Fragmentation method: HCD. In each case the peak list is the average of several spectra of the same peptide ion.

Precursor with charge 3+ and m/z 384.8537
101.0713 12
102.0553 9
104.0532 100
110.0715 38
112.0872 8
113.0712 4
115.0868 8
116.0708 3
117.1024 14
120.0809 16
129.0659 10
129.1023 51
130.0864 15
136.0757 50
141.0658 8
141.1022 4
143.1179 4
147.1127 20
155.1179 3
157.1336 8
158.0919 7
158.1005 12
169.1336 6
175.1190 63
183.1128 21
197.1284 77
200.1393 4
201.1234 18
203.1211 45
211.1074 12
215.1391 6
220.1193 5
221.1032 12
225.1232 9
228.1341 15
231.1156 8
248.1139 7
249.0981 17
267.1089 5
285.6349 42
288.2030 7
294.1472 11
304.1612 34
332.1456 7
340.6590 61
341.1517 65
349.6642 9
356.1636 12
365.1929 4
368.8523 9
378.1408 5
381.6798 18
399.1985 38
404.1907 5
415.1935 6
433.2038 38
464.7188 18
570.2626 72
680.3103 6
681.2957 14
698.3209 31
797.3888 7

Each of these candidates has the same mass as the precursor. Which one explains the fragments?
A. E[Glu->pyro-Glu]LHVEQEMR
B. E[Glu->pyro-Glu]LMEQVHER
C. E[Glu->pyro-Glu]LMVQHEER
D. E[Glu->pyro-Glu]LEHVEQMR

Chosen: C (E[Glu->pyro-Glu]LMVQHEER). The matched b and y ions number 3 for A, 7 for B, 12 for C and 3 for D.

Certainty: 0.99
Identified fragments:
104.05 imm. M
197.13 a2
570.26 y4
341.15 y5-NH3^2+
175.12 y1
340.66 y5-H2O^2+
203.12 int. MV-CO
285.63 y4^2+
433.20 y3
110.07 imm. H
399.20 y6^2+
304.16 y2
698.32 y5
464.72 y7^2+
249.10 int. HE-H2O
228.13 int. VQ
681.30 y5-NH3
101.07 imm. Q
356.16 b3
349.66 y5^2+
102.06 imm. E
225.12 b2
231.12 int. MV
112.09 imm. R-NH3
797.39 y6
158.09 y1-NH3
680.31 y5-H2O
415.19 y3-H2O
267.11 int. HE
200.14 int. VQ-CO
365.19 int. VQH